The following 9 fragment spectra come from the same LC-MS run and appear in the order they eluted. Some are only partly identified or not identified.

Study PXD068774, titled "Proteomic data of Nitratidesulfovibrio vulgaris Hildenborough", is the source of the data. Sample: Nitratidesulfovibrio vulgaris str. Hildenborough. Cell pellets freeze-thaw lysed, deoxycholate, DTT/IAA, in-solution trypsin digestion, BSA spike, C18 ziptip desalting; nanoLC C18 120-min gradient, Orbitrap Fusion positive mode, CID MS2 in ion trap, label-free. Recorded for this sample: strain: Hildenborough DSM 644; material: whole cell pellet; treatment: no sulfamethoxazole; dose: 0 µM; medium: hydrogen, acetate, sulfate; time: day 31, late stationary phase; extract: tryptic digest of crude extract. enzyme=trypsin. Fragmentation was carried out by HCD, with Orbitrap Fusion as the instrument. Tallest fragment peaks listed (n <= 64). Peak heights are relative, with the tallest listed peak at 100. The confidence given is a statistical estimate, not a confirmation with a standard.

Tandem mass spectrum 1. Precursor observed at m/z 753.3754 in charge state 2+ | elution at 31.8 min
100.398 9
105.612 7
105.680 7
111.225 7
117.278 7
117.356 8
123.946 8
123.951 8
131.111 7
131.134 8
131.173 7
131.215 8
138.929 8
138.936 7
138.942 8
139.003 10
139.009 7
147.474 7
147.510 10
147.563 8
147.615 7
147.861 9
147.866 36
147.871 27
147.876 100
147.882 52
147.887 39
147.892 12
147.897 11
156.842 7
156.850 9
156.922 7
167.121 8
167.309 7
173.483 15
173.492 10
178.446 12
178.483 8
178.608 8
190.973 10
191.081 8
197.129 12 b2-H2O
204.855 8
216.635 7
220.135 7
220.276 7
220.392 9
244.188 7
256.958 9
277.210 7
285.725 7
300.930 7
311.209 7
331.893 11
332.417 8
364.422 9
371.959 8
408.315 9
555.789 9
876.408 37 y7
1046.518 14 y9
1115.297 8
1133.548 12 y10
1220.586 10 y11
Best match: ITASSGLSEDEIQR
Estimated probability: 0.90
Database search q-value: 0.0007; Protein: Chaperone protein DnaK (dnaK, Q72DW8)

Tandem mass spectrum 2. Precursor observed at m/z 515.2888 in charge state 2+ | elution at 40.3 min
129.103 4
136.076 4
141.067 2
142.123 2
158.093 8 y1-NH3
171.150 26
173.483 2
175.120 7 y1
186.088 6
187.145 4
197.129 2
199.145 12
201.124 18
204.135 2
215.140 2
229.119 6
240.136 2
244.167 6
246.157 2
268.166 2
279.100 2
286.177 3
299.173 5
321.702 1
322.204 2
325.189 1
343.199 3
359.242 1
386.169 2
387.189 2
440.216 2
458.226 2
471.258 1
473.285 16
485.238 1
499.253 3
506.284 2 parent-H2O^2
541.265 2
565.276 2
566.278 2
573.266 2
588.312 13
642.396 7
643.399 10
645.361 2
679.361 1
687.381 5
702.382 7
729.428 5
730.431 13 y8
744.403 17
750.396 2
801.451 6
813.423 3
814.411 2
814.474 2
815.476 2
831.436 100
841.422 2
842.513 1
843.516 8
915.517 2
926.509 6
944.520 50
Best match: IADAVLASGGR
Estimated probability: 0.50
Competing matches: IDAAVLASGGR - 0.05; other - 0.45
Another precursor seems to contribute: NALSPAVISR (2+, m/z 514.30): b2 186.088, b3 299.173, y6 642.396, y7 729.428, y8 842.513

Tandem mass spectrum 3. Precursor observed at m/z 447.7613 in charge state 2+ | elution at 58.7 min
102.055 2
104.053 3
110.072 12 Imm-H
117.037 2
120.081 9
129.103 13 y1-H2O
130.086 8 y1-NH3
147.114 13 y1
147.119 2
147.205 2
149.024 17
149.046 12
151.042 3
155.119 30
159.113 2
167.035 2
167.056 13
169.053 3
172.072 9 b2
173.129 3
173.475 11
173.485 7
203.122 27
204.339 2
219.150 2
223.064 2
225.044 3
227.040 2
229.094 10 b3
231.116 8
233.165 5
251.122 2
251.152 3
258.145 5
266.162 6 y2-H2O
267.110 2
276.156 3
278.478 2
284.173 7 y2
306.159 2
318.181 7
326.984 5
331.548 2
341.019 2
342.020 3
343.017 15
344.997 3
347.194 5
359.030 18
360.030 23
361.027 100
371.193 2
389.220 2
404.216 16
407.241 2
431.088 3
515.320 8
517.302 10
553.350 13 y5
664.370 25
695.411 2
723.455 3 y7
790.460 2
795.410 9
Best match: NGGIGVIHK
Estimated probability: 0.90
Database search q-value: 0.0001; Protein: Inosine-5'-monophosphate dehydrogenase (guaB, Q72D85)
Another precursor seems to contribute: VMFLGAEK (2+, m/z 447.74): b2 231.116, y2 276.156, y3 347.194, y4 404.216, y5 517.302, y6 664.370, y7 795.410

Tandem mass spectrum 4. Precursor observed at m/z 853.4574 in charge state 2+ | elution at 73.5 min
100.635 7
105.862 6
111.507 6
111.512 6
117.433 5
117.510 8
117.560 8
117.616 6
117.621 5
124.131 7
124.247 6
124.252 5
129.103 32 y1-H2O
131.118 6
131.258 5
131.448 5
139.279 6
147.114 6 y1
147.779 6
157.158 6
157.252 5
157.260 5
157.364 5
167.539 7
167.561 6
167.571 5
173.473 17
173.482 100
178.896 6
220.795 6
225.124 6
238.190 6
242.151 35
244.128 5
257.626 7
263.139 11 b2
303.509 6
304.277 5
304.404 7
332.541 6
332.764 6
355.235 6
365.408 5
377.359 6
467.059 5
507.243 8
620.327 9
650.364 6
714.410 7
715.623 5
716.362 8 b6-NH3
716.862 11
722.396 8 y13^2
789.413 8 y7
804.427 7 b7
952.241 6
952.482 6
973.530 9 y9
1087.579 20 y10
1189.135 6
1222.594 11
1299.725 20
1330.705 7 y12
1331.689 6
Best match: YVLDKNALSQADQLK
Estimated probability: 0.90
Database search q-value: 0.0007; Protein: Heterodisulfide reductase, putative (DVU_0848, Q72DT1)
Another precursor seems to contribute: LQLQTSEWVLSADSK (2+, m/z 852.94): b2 242.151, b3 355.235, y5 507.243, y6 620.327, y11 1222.594

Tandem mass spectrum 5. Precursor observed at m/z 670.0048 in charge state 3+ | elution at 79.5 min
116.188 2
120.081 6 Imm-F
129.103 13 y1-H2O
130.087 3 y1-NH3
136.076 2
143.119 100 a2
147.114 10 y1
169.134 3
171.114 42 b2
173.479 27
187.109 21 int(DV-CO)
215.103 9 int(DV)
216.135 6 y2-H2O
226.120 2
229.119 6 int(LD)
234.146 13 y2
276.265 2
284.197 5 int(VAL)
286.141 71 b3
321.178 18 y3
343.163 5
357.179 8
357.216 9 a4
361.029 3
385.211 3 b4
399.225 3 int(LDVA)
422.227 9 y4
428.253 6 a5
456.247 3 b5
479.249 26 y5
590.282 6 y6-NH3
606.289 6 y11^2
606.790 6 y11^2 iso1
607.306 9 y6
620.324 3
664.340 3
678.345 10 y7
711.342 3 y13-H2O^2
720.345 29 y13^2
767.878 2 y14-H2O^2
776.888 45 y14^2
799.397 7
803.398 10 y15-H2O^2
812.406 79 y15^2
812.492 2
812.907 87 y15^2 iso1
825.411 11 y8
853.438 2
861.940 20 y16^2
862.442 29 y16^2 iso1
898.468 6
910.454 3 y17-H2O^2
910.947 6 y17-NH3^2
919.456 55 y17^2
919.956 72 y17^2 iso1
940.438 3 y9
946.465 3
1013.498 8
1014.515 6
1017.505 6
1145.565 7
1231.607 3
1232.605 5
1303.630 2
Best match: GLDVALVERDDFAQGTSSK
Estimated probability: 0.99
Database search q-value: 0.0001; Protein: Glycerol-3-phosphate dehydrogenase (DVU_3132, Q726H6)

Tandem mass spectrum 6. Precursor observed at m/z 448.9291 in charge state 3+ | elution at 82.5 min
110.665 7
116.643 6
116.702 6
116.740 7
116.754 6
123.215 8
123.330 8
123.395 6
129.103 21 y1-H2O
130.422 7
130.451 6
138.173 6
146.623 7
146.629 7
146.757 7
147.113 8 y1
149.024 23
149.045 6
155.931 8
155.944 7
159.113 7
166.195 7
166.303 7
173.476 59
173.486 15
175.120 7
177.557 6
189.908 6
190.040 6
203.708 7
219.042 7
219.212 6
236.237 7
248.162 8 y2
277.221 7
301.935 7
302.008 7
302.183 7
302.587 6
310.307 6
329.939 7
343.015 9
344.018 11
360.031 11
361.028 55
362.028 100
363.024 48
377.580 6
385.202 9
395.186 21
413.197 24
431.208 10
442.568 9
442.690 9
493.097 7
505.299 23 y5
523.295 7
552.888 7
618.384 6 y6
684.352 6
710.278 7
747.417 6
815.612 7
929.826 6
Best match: VKDLAAELGVTTK
Estimated probability: 0.90
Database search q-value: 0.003; Protein: Translation initiation factor IF-2 (infB, Q72ER1)

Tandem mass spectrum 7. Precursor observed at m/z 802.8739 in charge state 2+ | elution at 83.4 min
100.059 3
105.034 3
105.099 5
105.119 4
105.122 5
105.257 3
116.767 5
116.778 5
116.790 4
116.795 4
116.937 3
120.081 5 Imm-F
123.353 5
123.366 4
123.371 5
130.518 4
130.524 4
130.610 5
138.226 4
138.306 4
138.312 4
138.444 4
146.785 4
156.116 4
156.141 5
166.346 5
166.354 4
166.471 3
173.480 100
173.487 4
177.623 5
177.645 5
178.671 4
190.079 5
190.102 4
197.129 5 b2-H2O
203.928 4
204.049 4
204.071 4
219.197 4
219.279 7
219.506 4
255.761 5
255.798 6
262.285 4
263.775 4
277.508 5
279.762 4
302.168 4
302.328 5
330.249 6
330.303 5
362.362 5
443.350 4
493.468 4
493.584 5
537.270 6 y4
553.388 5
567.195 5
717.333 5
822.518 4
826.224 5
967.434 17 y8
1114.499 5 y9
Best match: LTEFFGC(cam)NVFNEK
Estimated probability: 0.90
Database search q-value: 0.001; Protein: Glutamine synthetase, type III (glnN, Q72CM5)

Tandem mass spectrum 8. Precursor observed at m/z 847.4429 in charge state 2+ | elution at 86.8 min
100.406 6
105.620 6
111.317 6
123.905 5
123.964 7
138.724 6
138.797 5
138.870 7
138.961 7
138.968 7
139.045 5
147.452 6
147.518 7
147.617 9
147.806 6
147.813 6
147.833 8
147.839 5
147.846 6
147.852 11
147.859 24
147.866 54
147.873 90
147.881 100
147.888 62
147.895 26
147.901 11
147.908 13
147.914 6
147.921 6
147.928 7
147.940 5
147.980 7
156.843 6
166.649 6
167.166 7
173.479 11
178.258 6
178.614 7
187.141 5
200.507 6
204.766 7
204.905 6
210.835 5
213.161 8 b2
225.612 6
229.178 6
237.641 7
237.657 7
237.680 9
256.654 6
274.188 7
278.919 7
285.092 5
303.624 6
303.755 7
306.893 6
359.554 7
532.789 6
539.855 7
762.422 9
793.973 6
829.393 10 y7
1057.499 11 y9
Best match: LVEPVVDITYFGEGR
Estimated probability: 0.60
Competing matches: other - 0.40

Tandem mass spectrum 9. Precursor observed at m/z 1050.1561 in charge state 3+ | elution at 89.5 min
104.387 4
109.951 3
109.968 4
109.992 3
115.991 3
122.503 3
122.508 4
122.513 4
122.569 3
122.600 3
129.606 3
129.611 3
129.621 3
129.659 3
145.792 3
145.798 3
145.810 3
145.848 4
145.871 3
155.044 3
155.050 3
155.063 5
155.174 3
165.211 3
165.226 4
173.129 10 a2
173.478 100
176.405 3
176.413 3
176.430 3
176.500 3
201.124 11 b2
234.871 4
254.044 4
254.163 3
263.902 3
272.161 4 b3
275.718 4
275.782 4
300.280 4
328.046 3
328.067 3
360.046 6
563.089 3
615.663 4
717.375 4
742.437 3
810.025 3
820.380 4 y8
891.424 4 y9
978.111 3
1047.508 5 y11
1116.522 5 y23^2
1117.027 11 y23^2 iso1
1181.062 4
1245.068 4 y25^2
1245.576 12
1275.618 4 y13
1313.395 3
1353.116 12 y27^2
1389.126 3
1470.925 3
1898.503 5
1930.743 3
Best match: SIATASEEQSSSSESIAHALDGVAGVADDTSR
Estimated probability: 0.90
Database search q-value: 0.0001; Protein: Methyl-accepting chemotaxis protein (DVU_2585, Q728L8)